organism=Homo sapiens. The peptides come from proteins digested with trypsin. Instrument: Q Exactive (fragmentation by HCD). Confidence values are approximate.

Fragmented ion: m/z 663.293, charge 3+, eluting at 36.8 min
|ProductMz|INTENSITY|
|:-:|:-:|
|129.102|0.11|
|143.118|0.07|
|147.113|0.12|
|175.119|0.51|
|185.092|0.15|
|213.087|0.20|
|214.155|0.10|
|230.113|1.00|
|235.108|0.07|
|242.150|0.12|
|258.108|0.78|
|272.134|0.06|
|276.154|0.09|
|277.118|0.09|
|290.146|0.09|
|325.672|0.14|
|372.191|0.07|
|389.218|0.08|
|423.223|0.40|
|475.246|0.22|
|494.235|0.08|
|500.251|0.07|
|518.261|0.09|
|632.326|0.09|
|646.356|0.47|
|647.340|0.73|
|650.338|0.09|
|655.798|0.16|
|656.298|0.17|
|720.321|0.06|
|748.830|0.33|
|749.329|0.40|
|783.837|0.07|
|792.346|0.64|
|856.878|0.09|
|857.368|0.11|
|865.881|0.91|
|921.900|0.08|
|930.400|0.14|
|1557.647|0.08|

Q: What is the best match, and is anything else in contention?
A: {"(+57.02)-AEFSGEC(+57.02)SNLADRGFDR": "85%"}

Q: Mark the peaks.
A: y1 +R at 175.119; y2 +D at 290.146; y4 +GF at 494.235; y5 +R at 650.338; y5^2 at 325.672; y8^2 +LAD at 475.246; y11^2 +C(+57.02)SN at 655.798; y12^2 +E at 720.321; y13^2 +G at 748.830; y14^2 +S at 792.346; y15^2 +F at 865.881; y16^2 +E at 930.400; b2 +(+57.02)-AE at 258.108; y2-H2O at 272.134; y5-H2O at 632.326; y14-NH3^2 at 783.837; y15-H2O^2 at 856.878; y15-NH3^2 at 857.368; a2 at 230.113; int. FS at 235.108; int. EF at 277.118; y11^2 M+1 at 656.298; y13^2 M+1 at 749.329

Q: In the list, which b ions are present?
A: b2.

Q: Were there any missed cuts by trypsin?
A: The missed-cleavage count is 1, with no cut after R13.

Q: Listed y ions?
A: y1, y2, y4, y5, y8, y11, y12, y13, y14, y15 and y16.